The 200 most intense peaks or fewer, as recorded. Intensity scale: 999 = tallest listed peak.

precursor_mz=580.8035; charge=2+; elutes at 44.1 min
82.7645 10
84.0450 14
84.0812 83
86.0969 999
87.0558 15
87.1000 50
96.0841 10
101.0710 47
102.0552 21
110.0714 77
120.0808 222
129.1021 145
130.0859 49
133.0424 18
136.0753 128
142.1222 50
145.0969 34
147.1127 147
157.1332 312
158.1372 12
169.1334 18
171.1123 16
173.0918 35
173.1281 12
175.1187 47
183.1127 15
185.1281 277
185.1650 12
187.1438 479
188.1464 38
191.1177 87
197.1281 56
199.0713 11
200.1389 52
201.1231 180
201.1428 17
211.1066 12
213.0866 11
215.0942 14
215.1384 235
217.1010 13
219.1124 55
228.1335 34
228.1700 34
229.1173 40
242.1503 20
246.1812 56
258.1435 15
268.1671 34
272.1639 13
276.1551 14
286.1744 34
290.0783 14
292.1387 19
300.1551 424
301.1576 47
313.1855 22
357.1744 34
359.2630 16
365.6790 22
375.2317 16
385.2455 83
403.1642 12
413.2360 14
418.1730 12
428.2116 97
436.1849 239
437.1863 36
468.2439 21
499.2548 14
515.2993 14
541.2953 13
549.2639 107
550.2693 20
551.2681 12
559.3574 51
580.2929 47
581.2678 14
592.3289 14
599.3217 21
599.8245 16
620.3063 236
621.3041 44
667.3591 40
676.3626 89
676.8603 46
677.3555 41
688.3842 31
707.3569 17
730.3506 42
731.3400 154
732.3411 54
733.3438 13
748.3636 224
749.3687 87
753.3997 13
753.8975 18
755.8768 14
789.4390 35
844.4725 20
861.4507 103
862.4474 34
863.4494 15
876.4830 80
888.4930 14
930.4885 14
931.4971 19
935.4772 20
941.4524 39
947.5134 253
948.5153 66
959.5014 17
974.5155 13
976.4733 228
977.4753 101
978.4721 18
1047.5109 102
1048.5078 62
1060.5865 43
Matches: {"LADIQAIC[Carbamidomethyl]EK": 0.99}
Mods: carbamidomethylation on C8 | Error: +1.5 ppm | Intensity explained: 62% | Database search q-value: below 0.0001 | From protein: cystathionine gamma-lyase (100116486, A0A7M7G3L7) | Location: 157-166 | Residues the ladder does not order: none
Peak identities: 147.1127 (y1 +K); 276.1551 (y2 +E); 436.1849 (y3 +C[Carbamidomethyl]); 549.2639 (y4 +I); 620.3063 (y5 +A); 748.3636 (y6 +Q); 861.4507 (y7 +I); 976.4733 (y8 +D); 1047.5109 (y9 +A); 185.1281 (b2 +LA); 300.1551 (b3 +D); 413.2360 (b4 +I); 541.2953 (b5 +Q); 129.1021 (y1-H2O); 130.0859 (y1-NH3); 258.1435 (y2-H2O); 418.1730 (y3-H2O); 730.3506 (y6-H2O); 731.3400 (y6-NH3); 365.6790 (y6-H2O^2+); 157.1332 (a2); 385.2455 (a4); 201.1231 (internal DI-CO); 229.1173 (internal DI); 242.1503 (internal IQ); 290.0783 (internal C[Carbamidomethyl]E); 313.1855 (internal IQA); 357.1744 (internal DIQ); 403.1642 (internal IC[Carbamidomethyl]E); 428.2116 (internal ADIQ); 84.0450 (immonium E-H2O); 84.0812 (immonium K-NH3); 86.0969 (immonium L/I); 101.0710 (immonium Q); 102.0552 (immonium E); 133.0424 (immonium C(cam)); 87.1000 (immonium L/I 13C); 158.1372 (a2 13C); 301.1576 (b3 13C); 437.1863 (y3 13C); 550.2693 (y4 13C); 551.2681 (y4 13C2); 621.3041 (y5 13C); 732.3411 (y6-NH3 13C); 733.3438 (y6-NH3 13C2); 749.3687 (y6 13C); 862.4474 (y7 13C); 863.4494 (y7 13C2); 977.4753 (y8 13C); 978.4721 (y8 13C2); 1048.5078 (y9 13C)

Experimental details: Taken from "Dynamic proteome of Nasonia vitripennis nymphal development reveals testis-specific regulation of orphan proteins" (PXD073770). The sample material stems from Nasonia vitripennis. The digest was prepared with trypsin. Recorded on Q Exactive HF.